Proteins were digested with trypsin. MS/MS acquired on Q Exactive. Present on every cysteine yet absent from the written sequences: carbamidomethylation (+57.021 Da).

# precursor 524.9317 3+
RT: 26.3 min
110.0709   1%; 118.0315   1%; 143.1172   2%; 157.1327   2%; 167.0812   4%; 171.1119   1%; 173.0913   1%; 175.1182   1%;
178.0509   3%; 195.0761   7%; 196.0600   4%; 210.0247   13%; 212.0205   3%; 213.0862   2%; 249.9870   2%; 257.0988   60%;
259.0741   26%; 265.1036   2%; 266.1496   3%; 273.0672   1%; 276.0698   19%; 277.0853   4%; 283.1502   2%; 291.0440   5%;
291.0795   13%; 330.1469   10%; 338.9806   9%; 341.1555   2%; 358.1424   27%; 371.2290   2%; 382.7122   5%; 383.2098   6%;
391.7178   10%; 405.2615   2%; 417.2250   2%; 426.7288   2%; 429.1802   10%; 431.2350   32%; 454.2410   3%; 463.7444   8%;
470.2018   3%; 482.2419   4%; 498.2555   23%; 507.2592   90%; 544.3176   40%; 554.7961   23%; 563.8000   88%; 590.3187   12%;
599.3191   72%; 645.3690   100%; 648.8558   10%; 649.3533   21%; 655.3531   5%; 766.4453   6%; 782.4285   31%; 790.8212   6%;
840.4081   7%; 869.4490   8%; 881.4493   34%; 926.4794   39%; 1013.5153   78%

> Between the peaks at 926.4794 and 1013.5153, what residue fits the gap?
A residue mass of 87.0320, that of serine (S), matches the observed gap of 87.0359.

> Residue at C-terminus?
Residue: arginine (R).

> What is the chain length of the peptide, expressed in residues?
15 residues.

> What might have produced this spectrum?
#1 EM[Oxidation]VALSGSHTIGQAR 99%

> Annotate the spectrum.
645.3690 → y_6
507.2592 → y_10(2+)
563.8000 → y_11(2+)
1013.5153 → y_10
599.3191 → y_12(2+)
544.3176 → y_5
926.4794 → y_9
431.2350 → y_4
782.4285 → y_7
358.1424 → b_3-H2O
259.0741 → b_2-H2O
498.2555 → y_10-H2O(2+)
554.7961 → y_11-H2O(2+)
590.3187 → y_12-H2O(2+)
429.1802 → b_4-H2O
391.7178 → y_7(2+)
648.8558 → y_13(2+)
869.4490 → y_8
463.7444 → y_9(2+)
383.2098 → y_7-NH3(2+)
382.7122 → y_7-H2O(2+)
277.0853 → b_2
371.2290 → internal VALS
143.1172 → internal VA-CO
213.0862 → b_2-CH4SO
110.0709 → Imm-H
171.1119 → internal VA
175.1182 → y_1

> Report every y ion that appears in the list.
y1, y4, y5, y6, y7, y8, y9, y10, y11, y12 and y13.